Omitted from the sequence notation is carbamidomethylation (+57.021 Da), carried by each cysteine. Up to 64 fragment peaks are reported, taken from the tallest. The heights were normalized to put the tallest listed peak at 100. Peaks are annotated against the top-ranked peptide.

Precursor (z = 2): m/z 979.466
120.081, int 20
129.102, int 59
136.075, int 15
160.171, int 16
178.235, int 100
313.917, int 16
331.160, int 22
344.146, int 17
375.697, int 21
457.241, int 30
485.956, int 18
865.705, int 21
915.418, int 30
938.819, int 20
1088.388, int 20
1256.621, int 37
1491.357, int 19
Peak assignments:
* 457.241 = y3
* 915.418 = y7
* 1256.621 = y10
* 331.160 = b3
* 129.102 = y1-H2O
* 344.146 = DVE internal
* 120.081 = imm(F)
* 136.075 = imm(Y)
First choice: SKDEEIELVDVEDFYK, 90%
Molecular formula: C87H132N18O33
Theoretical neutral mass: 1956.9204 Da
Matched intensity: 48%
Cleavages seen: 4 of 15
Organism: Trichoplusia ni
Stretches of unproven order: S1-D3, E4-I6, E7-V9, D10-D13, F14-K16

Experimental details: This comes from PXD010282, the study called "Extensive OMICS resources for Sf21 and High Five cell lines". Organisms in this study: Spodoptera frugiperda and Trichoplusia ni. Conditions of this sample: strain: High Five; material: cells; extract: tryptic peptides, high pH reversed-phase prefractionated; method: MaxQuant Andromeda peak list, HCD FTMS. Digestion was done with trypsin. Note that fragments of known charge are reported as if singly charged.